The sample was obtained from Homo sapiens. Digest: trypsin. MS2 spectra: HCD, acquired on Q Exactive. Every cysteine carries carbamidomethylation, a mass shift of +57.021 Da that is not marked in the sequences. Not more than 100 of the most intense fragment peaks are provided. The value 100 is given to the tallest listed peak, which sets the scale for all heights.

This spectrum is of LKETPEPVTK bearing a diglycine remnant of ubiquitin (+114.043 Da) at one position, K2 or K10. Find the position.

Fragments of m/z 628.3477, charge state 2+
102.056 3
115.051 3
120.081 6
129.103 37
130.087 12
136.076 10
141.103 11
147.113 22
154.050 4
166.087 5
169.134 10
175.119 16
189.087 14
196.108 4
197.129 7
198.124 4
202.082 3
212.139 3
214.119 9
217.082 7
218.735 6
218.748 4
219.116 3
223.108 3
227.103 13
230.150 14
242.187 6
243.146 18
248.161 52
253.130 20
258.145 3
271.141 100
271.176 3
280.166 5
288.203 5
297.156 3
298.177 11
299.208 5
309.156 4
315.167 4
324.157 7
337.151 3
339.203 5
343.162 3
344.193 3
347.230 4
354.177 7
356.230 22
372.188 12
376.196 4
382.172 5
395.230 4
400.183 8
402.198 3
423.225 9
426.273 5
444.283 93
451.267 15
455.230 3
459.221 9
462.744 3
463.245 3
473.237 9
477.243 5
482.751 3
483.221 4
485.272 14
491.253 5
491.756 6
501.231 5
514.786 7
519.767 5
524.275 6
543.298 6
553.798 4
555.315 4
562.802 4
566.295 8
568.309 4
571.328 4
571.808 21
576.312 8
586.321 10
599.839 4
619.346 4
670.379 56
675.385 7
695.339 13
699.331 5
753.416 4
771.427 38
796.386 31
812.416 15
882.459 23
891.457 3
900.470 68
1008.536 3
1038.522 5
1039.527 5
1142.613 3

Site: K2. Peptide: LK[+114.0429]ETPEPVTK. Localization to K2 is in line with y4 at 444.283, y6 at 670.379 and y8 at 900.470; localization to K10 is not.

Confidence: very strong, 99%
Peaks accounted for: [(147.113, "y1"), (248.161, "y2"), (347.230, "y3"), (444.283, "y4"), (670.379, "y6"), (771.427, "y7"), (900.470, "y8"), (1142.613, "y9"), (571.808, "y9^2"), (356.230, "b2"), (485.272, "b3"), (586.321, "b4"), (812.416, "b6"), (1008.536, "b8"), (129.103, "y1-18"), (130.087, "y1-17"), (230.150, "y2-18"), (426.273, "y4-18"), (555.315, "y5-18"), (753.416, "y7-18"), (882.459, "y8-18"), (562.802, "y9-18^2"), (339.203, "b2-17"), (568.309, "b4-18"), (891.457, "b7-18"), (619.346, "p-18^2"), (169.134, "int(PV-28)"), (197.129, "int(PV)"), (227.103, "int(PE)"), (280.166, "int(PVT-18)"), (298.177, "int(PVT)"), (324.157, "int(PEP)"), (344.193, "int(K[+114.0429]E-28)"), (354.177, "int(K[+114.0429]E-18)"), (372.188, "int(K[+114.0429]E)"), (423.225, "int(PEPV)"), (473.237, "int(K[+114.0429]ET)"), (524.275, "int(PEPVT)"), (102.056, "imm E")]